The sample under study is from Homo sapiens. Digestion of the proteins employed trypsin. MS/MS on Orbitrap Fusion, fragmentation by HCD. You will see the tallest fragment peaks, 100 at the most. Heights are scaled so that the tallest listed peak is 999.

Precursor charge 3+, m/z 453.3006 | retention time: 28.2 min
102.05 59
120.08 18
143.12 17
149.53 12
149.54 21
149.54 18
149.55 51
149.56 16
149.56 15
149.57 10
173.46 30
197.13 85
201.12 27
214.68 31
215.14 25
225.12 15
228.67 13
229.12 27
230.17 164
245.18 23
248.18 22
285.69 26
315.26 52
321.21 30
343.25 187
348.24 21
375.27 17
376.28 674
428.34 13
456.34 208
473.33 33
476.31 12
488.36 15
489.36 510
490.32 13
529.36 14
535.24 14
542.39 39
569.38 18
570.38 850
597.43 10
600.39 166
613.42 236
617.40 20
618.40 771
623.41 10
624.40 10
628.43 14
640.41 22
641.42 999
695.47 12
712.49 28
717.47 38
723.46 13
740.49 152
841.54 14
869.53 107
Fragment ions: y1 = 376.28, y2 = 489.36, y2^2 = 245.18, y3 = 618.40, y4 = 717.47, b1 = 343.25, b2 = 456.34, b3 = 570.38, b4 = 641.42, b5 = 740.49, b6 = 869.53, y3-18 = 600.39, b4-18 = 623.41, b4-17 = 624.40, b5-17 = 723.46, a1 = 315.26, a2 = 428.34, a3 = 542.39, a4 = 613.42, a5 = 712.49, a6 = 841.54, internal-VE-28 = 201.12, internal-VE = 229.12, imm(E) = 102.05, intact tag = 230.17
Best match: [TMT6plex]-LINAVELK[TMT6plex]
Confidence: confident
Competing matches: n/a
Modified residues: a TMT 6/10/11-plex tag on the N-terminus and a TMT 6/10/11-plex tag on K8 | Intensity explained: 89% | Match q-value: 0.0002 | Protein match: Methionine--tRNA ligase, cytoplasmic (MARS1, P56192) | Protein positions: 424-431 | Precursor neutral mass: 1356.880 Da